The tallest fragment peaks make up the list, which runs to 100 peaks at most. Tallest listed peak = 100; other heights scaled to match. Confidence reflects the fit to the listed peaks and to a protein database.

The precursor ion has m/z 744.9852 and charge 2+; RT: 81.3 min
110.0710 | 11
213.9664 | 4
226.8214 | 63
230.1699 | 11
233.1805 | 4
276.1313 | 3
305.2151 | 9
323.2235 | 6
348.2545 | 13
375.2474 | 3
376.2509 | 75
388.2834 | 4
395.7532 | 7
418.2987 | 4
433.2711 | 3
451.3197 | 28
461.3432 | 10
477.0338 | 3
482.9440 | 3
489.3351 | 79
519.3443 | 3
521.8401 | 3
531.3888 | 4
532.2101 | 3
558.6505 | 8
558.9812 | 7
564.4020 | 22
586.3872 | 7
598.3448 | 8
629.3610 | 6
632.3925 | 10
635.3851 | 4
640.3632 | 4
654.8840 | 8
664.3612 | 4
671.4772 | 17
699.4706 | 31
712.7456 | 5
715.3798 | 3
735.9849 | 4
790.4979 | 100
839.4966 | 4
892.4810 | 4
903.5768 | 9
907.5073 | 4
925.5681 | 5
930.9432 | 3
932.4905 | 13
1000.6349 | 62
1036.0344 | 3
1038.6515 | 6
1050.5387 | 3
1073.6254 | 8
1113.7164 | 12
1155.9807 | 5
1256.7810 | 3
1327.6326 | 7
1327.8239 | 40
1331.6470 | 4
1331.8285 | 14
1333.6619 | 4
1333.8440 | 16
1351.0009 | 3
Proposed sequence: [TMTpro]-ALPLPELK[TMTpro]
Chance of being right: 99%
Other candidates: nothing close
Modifications: a TMTpro tag on the N-terminus and a TMTpro tag on K8; Chemical formula: C58[13C]14H123N11[15N]4O17; Observed mass: 1487.956 Da; Order not shown by the fragments: P5-E6
Interpreted peaks:
451.3197,y1
564.4020,y2
790.4979,y4
395.7532,y4 2+
903.5768,y5
1000.6349,y6
1113.7164,y7
376.2509,b1
489.3351,b2
586.3872,b3
699.4706,b4
925.5681,b6
1038.6515,b7
348.2545,a1
461.3432,a2
671.4772,a4
735.9849,p-H2O 2+
305.2151,cleaved tag

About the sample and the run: Digestion enzyme: trypsin. Run on Orbitrap Fusion Lumos.